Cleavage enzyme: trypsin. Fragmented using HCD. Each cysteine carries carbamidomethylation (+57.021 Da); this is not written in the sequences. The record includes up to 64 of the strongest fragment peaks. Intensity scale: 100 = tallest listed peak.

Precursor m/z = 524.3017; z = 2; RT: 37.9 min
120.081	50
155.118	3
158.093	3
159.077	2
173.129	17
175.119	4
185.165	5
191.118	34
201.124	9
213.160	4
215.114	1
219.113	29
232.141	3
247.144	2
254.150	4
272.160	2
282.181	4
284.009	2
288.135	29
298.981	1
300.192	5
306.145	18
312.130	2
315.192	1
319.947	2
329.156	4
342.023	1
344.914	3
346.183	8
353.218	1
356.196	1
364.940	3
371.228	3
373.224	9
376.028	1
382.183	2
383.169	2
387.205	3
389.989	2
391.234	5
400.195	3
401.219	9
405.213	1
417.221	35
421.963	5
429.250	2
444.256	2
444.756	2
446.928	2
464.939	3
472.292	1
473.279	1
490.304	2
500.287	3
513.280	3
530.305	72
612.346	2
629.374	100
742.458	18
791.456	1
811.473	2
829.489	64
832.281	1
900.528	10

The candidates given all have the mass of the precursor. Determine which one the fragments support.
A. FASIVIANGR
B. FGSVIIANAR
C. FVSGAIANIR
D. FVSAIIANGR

Answer: A, FASIVIANGR.

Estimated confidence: secure, 99%
Assignments: 120.081: imm. F | 158.093: y1-NH3 | 159.077: int AS | 173.129: int SI-CO | 175.119: y1 | 185.165: int IV-CO | 191.118: a2 | 201.124: int SI | 213.160: int IV | 215.114: y2-NH3 | 219.113: b2 | 232.141: y2 | 254.150: int ASI-H2O | 272.160: int ASI | 282.181: int SIV-H2O | 288.135: b3-H2O | 300.192: int SIV | 306.145: b3 | 315.192: y6++ | 329.156: y3-NH3 | 346.183: y3 | 356.196: int IANG | 371.228: int ASIV | 400.195: y4-NH3 | 401.219: b4-H2O | 417.221: y4 | 500.287: b5-H2O | 513.280: y5-NH3 | 530.305: y5 | 612.346: y6-NH3 | 629.374: y6 | 742.458: y7 | 811.473: y8-H2O | 829.489: y8 | 900.528: y9